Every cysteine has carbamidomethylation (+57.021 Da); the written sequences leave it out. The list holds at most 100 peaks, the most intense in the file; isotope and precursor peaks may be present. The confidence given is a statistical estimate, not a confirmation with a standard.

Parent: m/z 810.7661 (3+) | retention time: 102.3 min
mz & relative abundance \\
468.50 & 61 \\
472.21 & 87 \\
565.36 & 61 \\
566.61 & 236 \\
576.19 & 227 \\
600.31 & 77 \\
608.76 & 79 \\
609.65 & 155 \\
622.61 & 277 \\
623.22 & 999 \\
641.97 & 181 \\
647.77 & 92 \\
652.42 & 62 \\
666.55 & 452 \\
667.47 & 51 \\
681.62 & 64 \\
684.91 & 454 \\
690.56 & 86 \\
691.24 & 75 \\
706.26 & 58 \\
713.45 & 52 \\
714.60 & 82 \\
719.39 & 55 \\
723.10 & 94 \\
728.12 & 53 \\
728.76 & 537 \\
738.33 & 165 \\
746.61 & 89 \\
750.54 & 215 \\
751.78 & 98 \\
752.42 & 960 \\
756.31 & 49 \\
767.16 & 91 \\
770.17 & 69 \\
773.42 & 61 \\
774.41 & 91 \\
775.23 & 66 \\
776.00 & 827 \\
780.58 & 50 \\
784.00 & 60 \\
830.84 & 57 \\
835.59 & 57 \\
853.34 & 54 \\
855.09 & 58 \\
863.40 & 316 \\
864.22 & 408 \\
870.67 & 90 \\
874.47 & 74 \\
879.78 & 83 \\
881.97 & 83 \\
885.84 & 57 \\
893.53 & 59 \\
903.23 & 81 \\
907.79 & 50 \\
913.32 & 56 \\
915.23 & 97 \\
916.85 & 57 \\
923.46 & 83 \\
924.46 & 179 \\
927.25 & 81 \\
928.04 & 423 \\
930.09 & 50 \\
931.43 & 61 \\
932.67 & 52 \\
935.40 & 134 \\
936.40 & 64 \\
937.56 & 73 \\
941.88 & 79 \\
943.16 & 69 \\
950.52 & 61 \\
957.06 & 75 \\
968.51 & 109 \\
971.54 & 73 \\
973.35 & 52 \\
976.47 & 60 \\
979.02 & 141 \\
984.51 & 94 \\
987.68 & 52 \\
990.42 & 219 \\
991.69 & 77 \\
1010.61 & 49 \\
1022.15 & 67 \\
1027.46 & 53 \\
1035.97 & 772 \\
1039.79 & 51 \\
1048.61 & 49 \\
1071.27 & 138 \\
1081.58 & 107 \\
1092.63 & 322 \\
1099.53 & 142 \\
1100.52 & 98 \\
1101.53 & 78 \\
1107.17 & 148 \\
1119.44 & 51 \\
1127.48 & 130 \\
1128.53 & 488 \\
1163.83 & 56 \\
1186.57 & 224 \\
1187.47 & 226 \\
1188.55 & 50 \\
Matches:
1. DSRIKGYDPVISPALIQSELAAS - 99%
Chemical formula: C107H176N28O36
Mass error: -1.5 ppm
Cleavages seen: 12 of 22
Species: Schizosaccharomyces pombe
Residues whose order the peaks leave open: D1-I4, G6-D8, P9-V10, P13-A14, Q17-E19
Fragment ions: 931.43 y9+, 1099.53 y11+, 1186.57 y12+, 472.21 b4+, 600.31 b5+, 935.40 b8+, 566.61 b10++, 623.22 b11++, 666.55 b12++, 750.54 b14++, 863.40 b16++, 576.19 b16+++, 1035.97 b19++, 728.76 b20+++, 1127.48 b21++, 752.42 b21+++, 776.00 b22+++, 984.51 y10-H2O+, 936.40 b8+ 13C, 1100.52 y11+ 13C

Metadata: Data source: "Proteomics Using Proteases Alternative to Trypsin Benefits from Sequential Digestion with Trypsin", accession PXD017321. Material from Schizosaccharomyces pombe OY26 was analysed. Conditions of this sample: strain: oy26; material: whole cell lysate; extract: in-gel digest with AspN. The digesting enzyme was Asp-N. These are CID spectra acquired on LTQ Orbitrap Elite. The fragment scans are low resolution (about ±0.5 m/z).